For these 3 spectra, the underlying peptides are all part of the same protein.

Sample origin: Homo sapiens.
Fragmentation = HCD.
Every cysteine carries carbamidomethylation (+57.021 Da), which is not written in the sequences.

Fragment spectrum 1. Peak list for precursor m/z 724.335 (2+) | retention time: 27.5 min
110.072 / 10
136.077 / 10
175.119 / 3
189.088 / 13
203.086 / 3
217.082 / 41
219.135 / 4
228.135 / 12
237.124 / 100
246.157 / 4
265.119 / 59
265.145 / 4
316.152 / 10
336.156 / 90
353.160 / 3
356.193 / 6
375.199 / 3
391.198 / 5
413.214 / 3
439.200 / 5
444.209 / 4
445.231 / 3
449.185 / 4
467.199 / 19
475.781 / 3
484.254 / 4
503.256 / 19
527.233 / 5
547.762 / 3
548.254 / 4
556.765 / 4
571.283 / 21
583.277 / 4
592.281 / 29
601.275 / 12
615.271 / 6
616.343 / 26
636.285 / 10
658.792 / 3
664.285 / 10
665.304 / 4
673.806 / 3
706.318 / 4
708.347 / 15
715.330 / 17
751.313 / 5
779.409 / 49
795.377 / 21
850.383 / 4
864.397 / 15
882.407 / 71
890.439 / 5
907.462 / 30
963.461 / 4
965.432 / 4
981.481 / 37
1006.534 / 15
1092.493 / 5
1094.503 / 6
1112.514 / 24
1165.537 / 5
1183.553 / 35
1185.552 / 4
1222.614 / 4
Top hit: TYAMVSSHSAGHSL
How sure: confident
Ion assignments:
immonium H	110.072
immonium Y	136.077
int. AM	203.086
y2	219.135
a2	237.124
b2	265.119
b3	336.156
int. HSAG	353.160
y3	356.193
y4	413.214
b8(2+)	439.200
b4-H2O	449.185
b4	467.199
y5	484.254
y11-H2O(2+)	547.762
b5-H2O	548.254
y11(2+)	556.765
y6	571.283
y12-H2O(2+)	583.277
y12(2+)	592.281
b12(2+)	615.271
b13(2+)	658.792
y13(2+)	673.806
y7	708.347
precursor-H2O(2+)	715.330
y8	795.377
y9-H2O	864.397
y9	882.407
y10-H2O	963.461
y10	981.481
b11	1092.493
y11-H2O	1094.503
y11	1112.514
y12-H2O	1165.537
y12	1183.553

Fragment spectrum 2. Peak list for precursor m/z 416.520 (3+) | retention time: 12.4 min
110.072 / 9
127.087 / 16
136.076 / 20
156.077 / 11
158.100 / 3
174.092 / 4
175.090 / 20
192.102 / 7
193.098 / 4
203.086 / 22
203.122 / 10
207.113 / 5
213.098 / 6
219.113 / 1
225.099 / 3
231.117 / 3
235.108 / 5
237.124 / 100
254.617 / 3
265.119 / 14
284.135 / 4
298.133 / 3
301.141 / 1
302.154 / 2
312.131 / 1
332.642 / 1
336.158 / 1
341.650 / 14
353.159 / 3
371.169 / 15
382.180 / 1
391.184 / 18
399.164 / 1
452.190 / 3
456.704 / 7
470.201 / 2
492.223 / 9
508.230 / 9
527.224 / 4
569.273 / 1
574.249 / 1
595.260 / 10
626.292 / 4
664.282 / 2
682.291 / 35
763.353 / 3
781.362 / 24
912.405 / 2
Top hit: TYAMVSSHSAGH
How sure: confident
Ion assignments:
immonium H	110.072
immonium Y	136.076
y1	156.077
int. AM-CO	175.090
int. AM	203.086
int. MV-CO	203.122
int. YA-CO	207.113
y2	213.098
int. SH	225.099
int. MV	231.117
int. YA	235.108
a2	237.124
y5(2+)	254.617
b2	265.119
y3	284.135
y6(2+)	298.133
int. AMV	302.154
int. SSH	312.131
y7-H2O(2+)	332.642
b3	336.158
y7(2+)	341.650
y4-H2O	353.159
y4	371.169
y8-H2O(2+)	382.180
y8(2+)	391.184
int. SSHS	399.164
y9(2+)	456.704
y10(2+)	492.223
y5	508.230
y6	595.260
y7-H2O	664.282
y7	682.291
y8-H2O	763.353
y8	781.362
y9	912.405

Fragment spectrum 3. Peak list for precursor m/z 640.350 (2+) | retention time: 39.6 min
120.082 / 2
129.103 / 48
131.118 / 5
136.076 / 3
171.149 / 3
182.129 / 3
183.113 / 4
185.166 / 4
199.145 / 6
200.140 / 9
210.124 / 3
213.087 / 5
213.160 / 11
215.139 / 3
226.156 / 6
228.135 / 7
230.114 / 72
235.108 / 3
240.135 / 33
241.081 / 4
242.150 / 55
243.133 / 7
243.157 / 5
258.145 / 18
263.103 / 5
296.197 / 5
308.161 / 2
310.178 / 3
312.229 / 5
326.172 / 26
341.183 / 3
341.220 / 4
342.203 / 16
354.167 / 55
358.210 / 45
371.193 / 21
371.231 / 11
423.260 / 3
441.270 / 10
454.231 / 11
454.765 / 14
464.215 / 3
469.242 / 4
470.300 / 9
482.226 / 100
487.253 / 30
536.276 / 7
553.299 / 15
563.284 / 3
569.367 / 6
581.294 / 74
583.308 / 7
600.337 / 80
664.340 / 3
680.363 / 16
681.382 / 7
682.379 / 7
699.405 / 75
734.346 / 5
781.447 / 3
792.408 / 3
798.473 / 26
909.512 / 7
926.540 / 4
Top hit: [-17.0265]-QEIQVVLEKPN
How sure: confident
Ion assignments:
int. VV-CO	171.149
int. VL-CO	185.166
int. VV	199.145
int. QV-CO	200.140
a2	213.087
int. VL	213.160
int. EI-CO	215.139
int. KP	226.156
int. QV	228.135
y2	230.114
int. EK-H2O	240.135
b2	241.081
int. IQ	242.150
int. EI	243.133
int. EK	258.145
int. VVL	312.229
a3	326.172
y3-NH3	341.183
int. IQV	341.220
int. VLE	342.203
b3	354.167
y3	358.210
int. EIQ	371.193
int. LEK	371.231
int. VVLE	441.270
a4	454.231
y8-H2O(2+)	454.765
b4-H2O	464.215
y4-H2O	469.242
int. VLEK	470.300
b4	482.226
y4	487.253
a5	553.299
b5-H2O	563.284
b5	581.294
y5-NH3	583.308
y5	600.337
b6	680.363
y6-NH3	682.379
y6	699.405
y7-NH3	781.447
y7	798.473
y8-NH3	909.512
y8	926.540

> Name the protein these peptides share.
Tuftelin (TUFT1, Q9NNX1).

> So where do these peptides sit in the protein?
TYAMVSSHSAGH (50-61), TYAMVSSHSAGHSL (50-63), QEIQVVLEKPN (135-145).

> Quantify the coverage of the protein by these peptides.
6% of the protein: 25 of 390 residues.